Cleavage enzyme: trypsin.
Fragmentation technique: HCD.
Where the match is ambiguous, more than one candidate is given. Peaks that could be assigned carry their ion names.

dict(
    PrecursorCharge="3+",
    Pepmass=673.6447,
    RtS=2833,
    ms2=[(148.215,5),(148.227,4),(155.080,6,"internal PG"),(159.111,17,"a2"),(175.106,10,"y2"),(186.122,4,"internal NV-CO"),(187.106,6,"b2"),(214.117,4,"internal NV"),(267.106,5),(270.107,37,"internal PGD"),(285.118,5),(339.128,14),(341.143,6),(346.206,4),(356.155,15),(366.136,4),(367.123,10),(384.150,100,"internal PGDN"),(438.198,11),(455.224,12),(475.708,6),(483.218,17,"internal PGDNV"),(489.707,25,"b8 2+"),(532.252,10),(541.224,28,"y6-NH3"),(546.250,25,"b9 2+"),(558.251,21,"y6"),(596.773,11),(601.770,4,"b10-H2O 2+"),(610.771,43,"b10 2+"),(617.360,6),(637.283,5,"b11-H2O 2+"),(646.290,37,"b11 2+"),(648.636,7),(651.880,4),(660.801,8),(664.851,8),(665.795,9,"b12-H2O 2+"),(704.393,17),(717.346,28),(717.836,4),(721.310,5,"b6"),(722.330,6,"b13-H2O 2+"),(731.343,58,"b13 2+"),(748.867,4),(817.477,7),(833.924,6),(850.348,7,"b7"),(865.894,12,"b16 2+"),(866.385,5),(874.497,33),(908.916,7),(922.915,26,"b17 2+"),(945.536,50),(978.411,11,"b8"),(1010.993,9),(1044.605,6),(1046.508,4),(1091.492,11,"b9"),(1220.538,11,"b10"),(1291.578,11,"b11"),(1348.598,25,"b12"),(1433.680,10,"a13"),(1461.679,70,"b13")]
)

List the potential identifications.
#1 SVEMHHEQLEAGLPGDNVG (prob. 99%)

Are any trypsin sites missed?
None were missed.

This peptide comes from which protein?
Elongation factor 1-alpha (Rt10032_c19g6138, A0A511KP50, Rhodotorula toruloides), residues 289 to 307 (not unique: other genes encoding it, 4).

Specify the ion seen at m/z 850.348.
m/z 850.348 = b7; the first 7 residues (SVEMHHE), charge 1+.